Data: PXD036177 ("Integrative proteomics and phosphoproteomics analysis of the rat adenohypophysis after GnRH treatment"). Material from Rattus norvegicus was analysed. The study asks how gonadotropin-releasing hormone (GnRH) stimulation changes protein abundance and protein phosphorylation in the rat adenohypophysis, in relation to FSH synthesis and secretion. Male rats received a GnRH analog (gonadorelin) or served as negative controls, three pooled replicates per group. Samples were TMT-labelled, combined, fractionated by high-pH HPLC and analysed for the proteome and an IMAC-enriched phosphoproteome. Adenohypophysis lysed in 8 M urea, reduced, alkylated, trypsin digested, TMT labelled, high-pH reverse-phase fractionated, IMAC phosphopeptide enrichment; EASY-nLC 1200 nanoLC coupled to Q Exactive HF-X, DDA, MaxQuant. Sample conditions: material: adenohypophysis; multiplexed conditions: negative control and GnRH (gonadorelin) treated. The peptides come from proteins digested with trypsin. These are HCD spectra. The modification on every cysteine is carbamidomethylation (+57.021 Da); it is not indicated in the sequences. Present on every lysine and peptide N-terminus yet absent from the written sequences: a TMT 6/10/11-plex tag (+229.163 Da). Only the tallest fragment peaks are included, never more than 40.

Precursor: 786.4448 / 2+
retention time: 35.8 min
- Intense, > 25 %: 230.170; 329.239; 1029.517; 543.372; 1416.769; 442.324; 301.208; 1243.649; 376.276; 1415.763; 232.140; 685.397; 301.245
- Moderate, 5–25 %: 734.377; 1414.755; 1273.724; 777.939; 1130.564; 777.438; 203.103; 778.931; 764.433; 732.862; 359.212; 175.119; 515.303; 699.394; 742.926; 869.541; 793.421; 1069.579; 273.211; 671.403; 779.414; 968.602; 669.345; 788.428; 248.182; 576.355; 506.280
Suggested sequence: VLTPTQVMNRPS (prob. 99%)
PTMs: only the fixed ones
Molecular formula: C65[13C]4H119N18[15N]O20S
Monoisotopic mass: 1570.8704 Da
Error: +3.0 ppm
Share of listed intensity explained: 50%
Bond coverage: 5 of 11
Protein's organism: Rattus norvegicus
Measured neutral mass: 1570.875 Da
Specificity: one end was not made by the enzyme
Residues the ladder does not order: P4-V7, M8-R10, P11-S12
Fragment assignments:
- 203.103: y2
- 230.170: tag ion
- 301.245: a1
- 329.239: b1
- 442.324: b2
- 543.372: b3
- 685.397: b10^2+
- 777.438: p-H2O^2+
- 777.939: p-H2O^2+ isotope
- 968.602: b7
- 1029.517: y9
- 1130.564: y10
- 1243.649: y11